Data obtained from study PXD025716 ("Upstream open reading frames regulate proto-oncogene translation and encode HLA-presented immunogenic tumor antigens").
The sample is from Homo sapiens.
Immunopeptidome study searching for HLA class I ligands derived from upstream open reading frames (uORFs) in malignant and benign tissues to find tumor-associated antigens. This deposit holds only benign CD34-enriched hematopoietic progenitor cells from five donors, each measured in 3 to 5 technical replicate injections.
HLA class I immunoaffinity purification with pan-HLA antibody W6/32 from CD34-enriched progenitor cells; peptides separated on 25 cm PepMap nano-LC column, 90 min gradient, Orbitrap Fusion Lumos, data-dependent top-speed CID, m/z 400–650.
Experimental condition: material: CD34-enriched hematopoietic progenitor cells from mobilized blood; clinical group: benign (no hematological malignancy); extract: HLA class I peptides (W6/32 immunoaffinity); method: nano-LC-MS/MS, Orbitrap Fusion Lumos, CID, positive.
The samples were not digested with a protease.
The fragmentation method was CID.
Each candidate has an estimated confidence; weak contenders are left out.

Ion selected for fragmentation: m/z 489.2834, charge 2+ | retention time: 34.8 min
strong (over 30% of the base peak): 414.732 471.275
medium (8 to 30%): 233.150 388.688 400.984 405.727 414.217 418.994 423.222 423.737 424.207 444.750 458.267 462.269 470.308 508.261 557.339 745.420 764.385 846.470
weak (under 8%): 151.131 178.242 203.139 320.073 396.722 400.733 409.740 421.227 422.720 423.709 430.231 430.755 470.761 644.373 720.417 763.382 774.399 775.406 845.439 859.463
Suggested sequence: TRVLSSTTL
Confidence in the match: high, 99%
Modifications: none
Formula: C41H76N12O15
Share of listed intensity explained: 35%
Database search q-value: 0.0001
Source protein: Paralemmin-1 (PALM, O75781)
Taxon: Homo sapiens
Measured neutral mass: 976.552 Da
Residues the ladder does not order: T1-R2, V3-L4
Fragment matches:
233.150	y2
414.732	b8-H2O^2
421.227	y4
423.737	b8^2
470.308	b4
508.261	y5
557.339	b5
644.373	b6
720.417	y7
745.420	b7
846.470	b8